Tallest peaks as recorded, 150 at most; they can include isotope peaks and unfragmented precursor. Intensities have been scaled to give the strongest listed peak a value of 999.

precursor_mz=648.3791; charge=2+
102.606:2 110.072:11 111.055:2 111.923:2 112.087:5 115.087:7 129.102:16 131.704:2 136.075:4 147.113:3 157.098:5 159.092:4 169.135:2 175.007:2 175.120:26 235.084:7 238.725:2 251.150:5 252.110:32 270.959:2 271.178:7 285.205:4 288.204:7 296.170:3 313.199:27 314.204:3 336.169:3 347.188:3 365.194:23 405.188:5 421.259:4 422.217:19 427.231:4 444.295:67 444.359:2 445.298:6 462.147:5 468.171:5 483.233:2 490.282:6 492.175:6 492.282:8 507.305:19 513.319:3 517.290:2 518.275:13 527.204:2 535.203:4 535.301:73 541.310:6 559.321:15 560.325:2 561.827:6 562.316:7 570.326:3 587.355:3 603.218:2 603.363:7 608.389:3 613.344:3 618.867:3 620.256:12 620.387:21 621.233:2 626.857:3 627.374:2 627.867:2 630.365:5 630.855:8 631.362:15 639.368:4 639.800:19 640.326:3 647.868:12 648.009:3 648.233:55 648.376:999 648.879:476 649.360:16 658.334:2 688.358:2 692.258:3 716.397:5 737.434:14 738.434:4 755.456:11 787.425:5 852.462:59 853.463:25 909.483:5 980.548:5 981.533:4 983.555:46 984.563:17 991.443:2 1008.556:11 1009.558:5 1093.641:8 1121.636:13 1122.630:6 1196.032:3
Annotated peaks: 175.12 y1 | 288.20 y2 | 444.30 y4 | 559.32 y5 | 688.36 y6 | 787.43 y7 | 983.56 y9 | 492.28 y9++ | 570.33 y10++ | 157.10 b2 | 313.20 b3 | 608.39 b6 | 737.43 b7 | 852.46 b8 | 909.48 b9 | 1008.56 b10 | 1121.64 b11 | 271.18 y2-NH3 | 336.17 y6-NH3++ | 296.17 b3-NH3 | 129.10 a2 | 285.21 a3 | 1093.64 a11 | 639.37 parent-H2O++ | 648.38 parent++ | 112.09 immonium R-NH3 | 314.20 b3 isotope | 445.30 y4 isotope | 560.33 y5 isotope | 648.88 parent++ isotope | 738.43 b7 isotope | 853.46 b8 isotope | 984.56 y9 isotope | 1009.56 b10 isotope | 1122.63 b11 isotope
Suggested sequence: GVRPVVEN[Deamidated]GVIR
Confidence: 0.45
Lower-ranked matches: GVRPVVEN[Deamidated]GIVR, 0.30
Measured neutral mass: 1294.744 Da

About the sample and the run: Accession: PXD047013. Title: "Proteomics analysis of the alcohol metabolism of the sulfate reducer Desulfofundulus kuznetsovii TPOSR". The sample was sourced from Desulfofundulus sp. TPOSR. Experimental condition: strain: TPOSR (DSM 110707); genome: GCF_011393055.1; material: cells; treatment: lactate (20 mM) as electron donor; time: mid-exponential phase. Cleavage enzyme: trypsin. The measurements used Orbitrap Exploris 480 as the mass spectrometer and HCD for fragmentation.